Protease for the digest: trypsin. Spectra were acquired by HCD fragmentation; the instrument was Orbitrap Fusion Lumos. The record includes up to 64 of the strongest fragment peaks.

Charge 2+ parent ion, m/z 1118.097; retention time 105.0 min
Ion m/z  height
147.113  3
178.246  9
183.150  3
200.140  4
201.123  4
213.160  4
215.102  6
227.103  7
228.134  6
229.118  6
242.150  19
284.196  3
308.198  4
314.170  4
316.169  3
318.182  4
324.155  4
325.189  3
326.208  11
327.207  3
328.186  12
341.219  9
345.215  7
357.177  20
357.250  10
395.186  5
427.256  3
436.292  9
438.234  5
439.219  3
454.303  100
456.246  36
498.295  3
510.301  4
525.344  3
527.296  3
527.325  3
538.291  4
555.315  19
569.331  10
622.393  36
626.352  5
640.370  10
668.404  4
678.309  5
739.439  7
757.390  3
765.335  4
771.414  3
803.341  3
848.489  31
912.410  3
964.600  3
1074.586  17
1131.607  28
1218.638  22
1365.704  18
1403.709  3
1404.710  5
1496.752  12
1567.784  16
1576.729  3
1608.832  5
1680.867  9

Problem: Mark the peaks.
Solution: 147.113 (y_1); 357.250 (y_3); 454.303 (y_4); 525.344 (y_5); 622.393 (y_6); 848.489 (y_8); 1074.586 (y_10); 1131.607 (y_11); 1218.638 (y_12); 1365.704 (y_13); 1496.752 (y_14); 1567.784 (y_15); 1680.867 (y_16); 215.102 (b_2); 328.186 (b_3); 456.246 (b_4); 555.315 (b_5); 668.404 (b_6); 739.439 (b_7); 436.292 (y_4-H2O); 438.234 (b_4-H2O); 439.219 (b_4-NH3); 538.291 (b_5-NH3); 200.140 (internal QV-CO); 201.123 (internal DL-CO); 213.160 (internal VI); 227.103 (internal PE); 228.134 (internal QV); 229.118 (internal DL); 242.150 (internal LQ); 284.196 (internal VIA); 308.198 (internal PPL); 316.169 (internal IAM); 324.155 (internal PEP); 341.219 (internal LQV); 357.177 (internal DLQ)

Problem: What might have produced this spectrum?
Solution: VDLQVIAMFSGPEPEPAPPLK 0.99

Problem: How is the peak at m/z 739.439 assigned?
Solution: Assignment for m/z 739.439: b_7, i.e. the first 7 residues (VDLQVIA), charge 1+.

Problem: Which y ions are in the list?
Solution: y1, y3, y4, y5, y6, y8, y10, y11, y12, y13, y14, y15 and y16.

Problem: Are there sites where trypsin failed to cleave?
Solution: Zero.